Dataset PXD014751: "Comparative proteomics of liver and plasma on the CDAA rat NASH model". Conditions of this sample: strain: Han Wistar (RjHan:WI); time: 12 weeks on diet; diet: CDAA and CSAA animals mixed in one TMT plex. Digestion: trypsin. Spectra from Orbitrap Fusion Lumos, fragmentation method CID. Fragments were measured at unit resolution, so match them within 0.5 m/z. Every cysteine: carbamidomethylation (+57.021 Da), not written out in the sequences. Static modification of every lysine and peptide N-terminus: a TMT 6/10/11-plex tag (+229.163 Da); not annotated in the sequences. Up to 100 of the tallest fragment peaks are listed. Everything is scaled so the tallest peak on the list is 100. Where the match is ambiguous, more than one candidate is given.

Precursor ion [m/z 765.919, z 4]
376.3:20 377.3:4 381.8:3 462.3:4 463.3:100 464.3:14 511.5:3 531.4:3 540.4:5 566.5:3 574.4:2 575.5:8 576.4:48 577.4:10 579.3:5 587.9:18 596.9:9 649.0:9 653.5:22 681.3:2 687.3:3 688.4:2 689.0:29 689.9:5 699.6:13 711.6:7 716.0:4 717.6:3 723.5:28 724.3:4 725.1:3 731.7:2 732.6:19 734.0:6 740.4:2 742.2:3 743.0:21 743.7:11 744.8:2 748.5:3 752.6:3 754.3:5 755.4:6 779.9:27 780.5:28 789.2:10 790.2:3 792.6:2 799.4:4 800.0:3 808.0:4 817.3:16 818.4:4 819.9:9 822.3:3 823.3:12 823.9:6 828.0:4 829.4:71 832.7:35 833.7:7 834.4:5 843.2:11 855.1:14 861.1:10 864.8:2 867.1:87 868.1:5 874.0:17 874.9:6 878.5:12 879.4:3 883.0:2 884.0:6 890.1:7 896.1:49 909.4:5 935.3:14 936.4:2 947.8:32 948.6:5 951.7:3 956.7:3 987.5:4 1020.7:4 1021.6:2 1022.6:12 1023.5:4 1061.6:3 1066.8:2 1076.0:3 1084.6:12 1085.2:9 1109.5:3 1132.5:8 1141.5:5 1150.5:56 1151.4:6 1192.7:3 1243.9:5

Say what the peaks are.
376.3  y1 +K
463.3  y2 +S
576.4  y3 +I
649.0  y8^2
699.6  y9^2 +T
743.0  y10^2 +S
843.2  y12^2 +SL
579.3  b3 +YSV
1192.7  b9
596.9  b9^2
689.0  b11^2 +LA
732.6  b12^2 +S
789.2  b13^2 +L
832.7  b14^2 +S
1084.6  b18^2
1150.5  b19^2 +M
723.5  b12-H2O^2
779.9  b13-H2O^2
874.0  b15-H2O^2
947.8  b16-H2O^2
878.5  b5 or y13^2
935.3  y14^2 or b6
377.3  y1 M+1
464.3  y2 M+1
577.4  y3 M+1

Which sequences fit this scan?
YSVWIGGSILASLSTFQQMWISK
Confidence in the match: 0.99
Other possibilities: n/a

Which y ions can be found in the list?
y1, y2, y3, y8, y9, y10 and y12.

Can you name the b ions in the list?
b3, b9, b11, b12, b13, b14, b18 and b19.

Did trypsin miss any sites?
Count: 0.